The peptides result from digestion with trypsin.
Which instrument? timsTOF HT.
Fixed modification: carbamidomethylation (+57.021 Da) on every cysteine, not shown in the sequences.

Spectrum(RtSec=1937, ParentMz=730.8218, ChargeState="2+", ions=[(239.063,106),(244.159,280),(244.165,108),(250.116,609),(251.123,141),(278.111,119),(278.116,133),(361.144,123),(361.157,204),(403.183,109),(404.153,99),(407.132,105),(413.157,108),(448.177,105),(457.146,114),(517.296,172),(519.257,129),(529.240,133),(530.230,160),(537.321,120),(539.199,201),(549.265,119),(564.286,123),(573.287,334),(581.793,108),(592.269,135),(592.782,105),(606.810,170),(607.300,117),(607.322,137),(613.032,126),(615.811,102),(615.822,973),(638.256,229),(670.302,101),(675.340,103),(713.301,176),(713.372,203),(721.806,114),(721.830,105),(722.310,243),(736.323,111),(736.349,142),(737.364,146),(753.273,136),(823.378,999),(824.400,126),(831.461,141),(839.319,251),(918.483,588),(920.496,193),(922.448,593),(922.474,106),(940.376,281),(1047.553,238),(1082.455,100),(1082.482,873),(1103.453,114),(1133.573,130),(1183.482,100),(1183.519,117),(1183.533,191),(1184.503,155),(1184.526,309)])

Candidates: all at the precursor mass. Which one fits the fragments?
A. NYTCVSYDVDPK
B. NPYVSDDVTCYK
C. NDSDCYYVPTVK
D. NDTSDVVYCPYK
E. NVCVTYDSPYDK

A
Totals of matched b and y ions: 11 for A, 0 for B, 0 for C, 0 for D and 0 for E.

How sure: 99%
Peak annotations: 244.165 y2, 250.116 a2, 278.116 b2, 361.157 b3-H2O, 403.183 y7-H2O++, 539.199 b4, 573.287 y5, 592.269 y10++, 638.256 b5, 721.806 parent-H2O++, 722.310 parent-NH3++, 736.349 y6, 823.378 y7, 922.448 y8, 1082.482 y9, 1183.533 y10
Probably mixed in: DDPSQSTNVLGEAK [z=2] - 517.296 y5, 831.461 y8, 918.483 y9, 1133.573 y11